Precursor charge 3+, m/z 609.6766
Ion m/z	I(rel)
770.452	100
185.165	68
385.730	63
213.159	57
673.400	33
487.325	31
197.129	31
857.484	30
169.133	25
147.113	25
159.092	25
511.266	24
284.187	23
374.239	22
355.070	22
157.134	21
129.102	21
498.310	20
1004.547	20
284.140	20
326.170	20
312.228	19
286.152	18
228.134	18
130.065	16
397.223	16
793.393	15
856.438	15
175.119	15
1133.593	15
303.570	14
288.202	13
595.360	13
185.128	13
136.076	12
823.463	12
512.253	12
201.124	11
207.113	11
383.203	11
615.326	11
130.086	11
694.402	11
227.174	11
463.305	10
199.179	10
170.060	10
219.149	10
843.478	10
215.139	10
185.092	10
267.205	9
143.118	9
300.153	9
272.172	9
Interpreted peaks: 129.10 = y1-18, 130.09 = y1-17, 147.11 = y1, 159.09 = W immonium, 169.13 = int. PV-28, 185.09 = int. SP, 185.17 = a2, 197.13 = int. PV, 213.16 = b2, 228.13 = int. LN, 284.14 = int. WP, 286.15 = int. VW, 312.23 = b3, 326.17 = int. PVE, 374.24 = y3, 385.73 = y6^2, 397.22 = int. PWL, 487.33 = y4, 498.31 = b4, 511.27 = int. PWLN, 595.36 = b5, 673.40 = y5, 770.45 = y6, 823.46 = b7, 857.48 = y7, 1004.55 = y8, 1133.59 = y9
First choice: VLVWPVEFSPWLNIK 99%
Formula: C92H135N19O20; Error: -2.8 ppm; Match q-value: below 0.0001; Protein match: UDP-glucuronosyltransferase (LOC100140261, A0AAA9RS26); Residues: 29-43; Residues whose order the peaks leave open: V1-L2, N13-I14

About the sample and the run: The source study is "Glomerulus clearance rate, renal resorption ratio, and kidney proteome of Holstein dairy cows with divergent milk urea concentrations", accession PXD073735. This sample is of Bos taurus origin. Conditions of this sample: strain: German Holstein; material: kidney cortex and medulla; medium: total mixed ration, 15% crude protein. Proteolysis was carried out with trypsin. The experiment used Q Exactive HF as its mass spectrometer.